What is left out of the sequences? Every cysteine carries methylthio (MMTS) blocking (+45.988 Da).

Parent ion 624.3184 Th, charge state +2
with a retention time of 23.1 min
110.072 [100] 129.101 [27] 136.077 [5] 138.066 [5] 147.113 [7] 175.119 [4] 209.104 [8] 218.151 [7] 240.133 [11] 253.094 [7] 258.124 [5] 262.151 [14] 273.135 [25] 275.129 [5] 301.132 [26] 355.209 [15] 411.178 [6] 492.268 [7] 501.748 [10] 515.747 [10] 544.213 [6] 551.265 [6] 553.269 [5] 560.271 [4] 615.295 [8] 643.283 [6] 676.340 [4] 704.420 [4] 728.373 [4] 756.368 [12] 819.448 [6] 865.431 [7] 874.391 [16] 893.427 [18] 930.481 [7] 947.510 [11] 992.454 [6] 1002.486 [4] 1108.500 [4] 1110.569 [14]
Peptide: HYQDVLHHAK
Confidence: 0.99
Other candidates: none close
PTMs: none
Elemental formula: C56H82N18O15
Precursor error: +1.2 ppm
Protein's organism: Gallus gallus
Measured neutral mass: 1246.622 Da
Order taken from the database: none
Marked peaks:
m/z 110.072: imm(H)
m/z 129.101: y1-H2O
m/z 136.077: imm(Y)
m/z 147.113: y1
m/z 209.104: int. HA
m/z 218.151: y2
m/z 273.135: a2
m/z 301.132: b2
m/z 355.209: y3
m/z 411.178: b3-H2O
m/z 492.268: y4
m/z 515.747: b8^2
m/z 544.213: b4
m/z 551.265: b9^2
m/z 643.283: b5
m/z 704.420: y6
m/z 728.373: a6
m/z 756.368: b6
m/z 819.448: y7
m/z 865.431: a7
m/z 893.427: b7
m/z 930.481: y8-NH3
m/z 947.510: y8
m/z 1110.569: y9

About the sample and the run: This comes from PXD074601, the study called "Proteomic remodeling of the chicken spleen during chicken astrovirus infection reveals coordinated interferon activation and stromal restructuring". This sample is of Gallus gallus origin. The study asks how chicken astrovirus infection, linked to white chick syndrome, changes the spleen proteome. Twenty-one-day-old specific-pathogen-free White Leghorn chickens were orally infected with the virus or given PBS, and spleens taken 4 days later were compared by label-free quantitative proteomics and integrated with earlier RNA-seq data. Experimental condition: strain: specific-pathogen-free White Leghorn; material: spleen; time: 4 days post-infection. Enzymatic digestion was performed using trypsin. The peptides were measured on Q Exactive.